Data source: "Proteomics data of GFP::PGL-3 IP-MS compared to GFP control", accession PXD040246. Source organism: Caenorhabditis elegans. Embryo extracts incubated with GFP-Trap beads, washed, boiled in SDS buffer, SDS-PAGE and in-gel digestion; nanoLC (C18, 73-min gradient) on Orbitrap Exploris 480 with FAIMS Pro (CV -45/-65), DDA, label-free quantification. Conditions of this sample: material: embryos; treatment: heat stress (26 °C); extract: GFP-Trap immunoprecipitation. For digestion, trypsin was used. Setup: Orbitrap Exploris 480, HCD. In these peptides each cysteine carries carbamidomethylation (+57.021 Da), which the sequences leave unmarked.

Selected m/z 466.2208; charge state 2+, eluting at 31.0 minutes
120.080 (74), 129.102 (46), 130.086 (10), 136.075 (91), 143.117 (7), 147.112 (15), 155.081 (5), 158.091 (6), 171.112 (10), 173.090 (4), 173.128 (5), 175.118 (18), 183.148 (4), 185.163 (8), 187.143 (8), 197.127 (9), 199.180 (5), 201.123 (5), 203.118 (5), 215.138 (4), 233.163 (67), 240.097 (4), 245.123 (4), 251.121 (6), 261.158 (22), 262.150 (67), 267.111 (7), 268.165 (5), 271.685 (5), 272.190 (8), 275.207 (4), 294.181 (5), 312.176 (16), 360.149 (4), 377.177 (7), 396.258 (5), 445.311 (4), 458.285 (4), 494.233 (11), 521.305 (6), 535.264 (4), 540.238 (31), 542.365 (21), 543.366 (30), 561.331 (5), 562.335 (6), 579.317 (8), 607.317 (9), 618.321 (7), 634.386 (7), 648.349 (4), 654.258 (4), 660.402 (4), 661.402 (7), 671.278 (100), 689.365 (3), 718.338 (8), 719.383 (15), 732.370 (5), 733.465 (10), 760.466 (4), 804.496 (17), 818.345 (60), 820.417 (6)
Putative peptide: IFMYDSR, probability 99%
Modifications: none
Elemental formula: C42H62N10O12S
Matched intensity: 57%
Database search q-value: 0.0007
Source protein: Mitotic checkpoint protein bub-3 (bub-3, Q9XWH0)
Position in protein: 174-180
Organism: Caenorhabditis elegans
Residues whose order the peaks leave open: none
Annotation:
120.080 74 imm F
129.102 46 ?
130.086 10 ?
136.075 91 imm Y
143.117 7 ?
147.112 15 ?
155.081 5 ?
158.091 6 y(1)-NH3+
171.112 10 ?
173.090 4 ?
173.128 5 ?
175.118 18 y(1)+
183.148 4 ?
185.163 8 ?
187.143 8 ?
197.127 9 ?
199.180 5 ?
201.123 5 ?
203.118 5 ?
215.138 4 ?
233.163 67 a(2)+
240.097 4 ?
245.123 4 y(2)-NH3+
251.121 6 ?
261.158 22 b(2)+
262.150 67 y(2)+
267.111 7 ?
268.165 5 ?
271.685 5 ?
272.190 8 ?
275.207 4 ?
294.181 5 ?
312.176 16 ?
360.149 4 y(3)-NH3+
377.177 7 y(3)+
396.258 5 ?
445.311 4 ?
458.285 4 ?
494.233 11 ?
521.305 6 ?
535.264 4 ?
540.238 31 y(4)+
542.365 21 ?
543.366 30 ?
561.331 5 ?
562.335 6 ?
579.317 8 ?
607.317 9 ?
618.321 7 ?
634.386 7 ?
648.349 4 ?
654.258 4 y(5)-NH3+
660.402 4 ?
661.402 7 ?
671.278 100 y(5)+
689.365 3 ?
718.338 8 ?
719.383 15 ?
732.370 5 ?
733.465 10 ?
760.466 4 ?
804.496 17 ?
818.345 60 y(6)+
820.417 6 ?